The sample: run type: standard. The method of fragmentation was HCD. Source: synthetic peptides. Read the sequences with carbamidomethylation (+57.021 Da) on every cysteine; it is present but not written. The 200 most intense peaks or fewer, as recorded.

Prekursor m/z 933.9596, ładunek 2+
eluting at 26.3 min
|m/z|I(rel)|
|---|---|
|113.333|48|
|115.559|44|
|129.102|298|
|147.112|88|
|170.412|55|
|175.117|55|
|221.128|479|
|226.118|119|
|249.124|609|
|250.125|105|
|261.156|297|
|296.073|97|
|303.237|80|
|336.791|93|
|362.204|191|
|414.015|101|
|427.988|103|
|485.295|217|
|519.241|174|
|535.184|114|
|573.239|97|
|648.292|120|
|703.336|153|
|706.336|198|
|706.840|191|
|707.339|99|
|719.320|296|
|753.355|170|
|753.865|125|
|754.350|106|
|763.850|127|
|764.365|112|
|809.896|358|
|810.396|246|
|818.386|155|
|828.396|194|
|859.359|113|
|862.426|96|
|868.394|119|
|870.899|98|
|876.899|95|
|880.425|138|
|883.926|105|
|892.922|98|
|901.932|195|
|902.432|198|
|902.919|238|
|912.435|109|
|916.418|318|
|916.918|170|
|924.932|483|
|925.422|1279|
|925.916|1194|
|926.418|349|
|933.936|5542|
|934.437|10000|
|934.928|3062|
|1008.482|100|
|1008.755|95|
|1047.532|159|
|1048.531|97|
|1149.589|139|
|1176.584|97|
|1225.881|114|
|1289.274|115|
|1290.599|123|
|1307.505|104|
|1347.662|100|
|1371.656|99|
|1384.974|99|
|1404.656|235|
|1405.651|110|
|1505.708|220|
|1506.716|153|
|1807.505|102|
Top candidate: TFLTNDQTKVAEEENK [almost certain, 99%]
Calculated mass: 1865.9007 Da; Explained intensity: 14%; Bonds covered: 11 of 15; Order not shown by the fragments: T1-F2, D6-Q7, T8-K9
Explained peaks: 147.11 [y1+] | 261.16 [y2+] | 519.24 [y4+] | 648.29 [y5+] | 719.32 [y6+] | 818.39 [y7+] | 1047.53 [y9+] | 1290.60 [y11+] | 1404.66 [y12+] | 1505.71 [y13+] | 753.36 [y13++] | 809.90 [y14++] | 249.12 [b2+] | 362.20 [b3+] | 129.10 [y1-H2O+] | 221.13 [a2+] | 250.13 [b2+ isotope] | 810.40 [y14++ isotope] | 1048.53 [y9+ isotope] | 1405.65 [y12+ isotope] | 1506.72 [y13+ isotope]